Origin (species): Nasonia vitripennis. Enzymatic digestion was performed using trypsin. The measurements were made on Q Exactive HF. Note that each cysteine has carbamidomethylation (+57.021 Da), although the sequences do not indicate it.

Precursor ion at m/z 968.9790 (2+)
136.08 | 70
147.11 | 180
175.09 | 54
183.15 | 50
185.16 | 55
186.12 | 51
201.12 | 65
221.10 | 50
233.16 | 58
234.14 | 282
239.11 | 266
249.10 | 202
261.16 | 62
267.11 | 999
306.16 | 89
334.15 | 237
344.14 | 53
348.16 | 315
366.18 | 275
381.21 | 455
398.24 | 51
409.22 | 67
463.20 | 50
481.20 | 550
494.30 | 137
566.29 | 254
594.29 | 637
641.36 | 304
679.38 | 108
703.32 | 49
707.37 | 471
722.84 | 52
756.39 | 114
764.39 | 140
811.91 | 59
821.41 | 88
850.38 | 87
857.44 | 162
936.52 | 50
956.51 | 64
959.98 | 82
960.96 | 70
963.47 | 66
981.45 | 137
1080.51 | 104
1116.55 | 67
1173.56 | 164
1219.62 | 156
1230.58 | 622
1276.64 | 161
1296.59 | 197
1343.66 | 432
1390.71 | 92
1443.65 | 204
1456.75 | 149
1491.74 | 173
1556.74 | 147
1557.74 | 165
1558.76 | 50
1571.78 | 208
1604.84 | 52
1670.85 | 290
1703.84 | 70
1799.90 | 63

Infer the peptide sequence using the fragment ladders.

The precursor, m/z 968.9790 with charge state 2+, has neutral mass 1935.943 Da.

Take water plus a proton (19.018) as the start and read the y series from the C-terminus:
y1 147.11: +128.09 = K
y2 234.14: +87.03 = S
y3 381.21: +147.07 = F
y4 494.30: +113.09 = L/I
y5 641.36: +147.06 = F
y6 756.39: +115.03 = D
y7 857.44: +101.05 = T
y8 956.51: +99.07 = V
y9 1116.55: +160.04 = C(+57.02)
y10 1173.56: +57.01 = G
y11 1230.58: +57.02 = G
y12 1343.66: +113.08 = L/I
y13 1456.75: +113.09 = L/I
y14 1571.78: +115.03 = D
y15 1670.85: +99.07 = V
y16 1799.90: +129.05 = E
The gap from the last y ion to the whole peptide (MH+) is 137.05, which corresponds to H

Beginning at a proton (1.007), read the b ions from the N-terminus:
b2 267.11: +266.10 = a gap that fits E + H (order open)
b3 366.18: +99.07 = V
b4 481.20: +115.02 = D
b5 594.29: +113.09 = L/I
b6 707.37: +113.08 = L/I
b7 764.39: +57.02 = G
b8 821.41: +57.02 = G
b9 981.45: +160.04 = C(+57.02)
b10 1080.51: +99.06 = V
b12 1296.59: +216.08 = a gap that fits D + T, or E + S (order open)
b13 1443.65: +147.06 = F
b14 1556.74: +113.09 = L/I
Remainder from the last b ion to MH+ minus water: 362.20 = a gap of unknown composition

Peptide match HEVDILGGCVTDFIFSK; calc. mass 1935.940 Da. The steps do not tell L from I, so the letters chosen there are not shown by the ladders.

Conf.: confident, 99%
Fragment ions: y1 = 147.11, VT internal = 201.12, FI-CO internal = 233.16, y2 = 234.14, a2 = 239.11, b2-H2O = 249.10, FI internal = 261.16, b2 = 267.11, EVD internal = 344.14, b3-H2O = 348.16, b3 = 366.18, y3 = 381.21, b4-H2O = 463.20, b4 = 481.20, y4 = 494.30, a5 = 566.29, b5 = 594.29, y5 = 641.36, a6 = 679.38, b6 = 707.37, y6 = 756.39, b7 = 764.39, b8 = 821.41, y7 = 857.44, y8 = 956.51, precursor-H2O++ = 959.98, b9 = 981.45, b10 = 1080.51, y9 = 1116.55, y10 = 1173.56, y11 = 1230.58, b12 = 1296.59, y12 = 1343.66, b13 = 1443.65, y13 = 1456.75, b14 = 1556.74, b14 isotope = 1557.74, y14 = 1571.78, y15 = 1670.85, y16 = 1799.90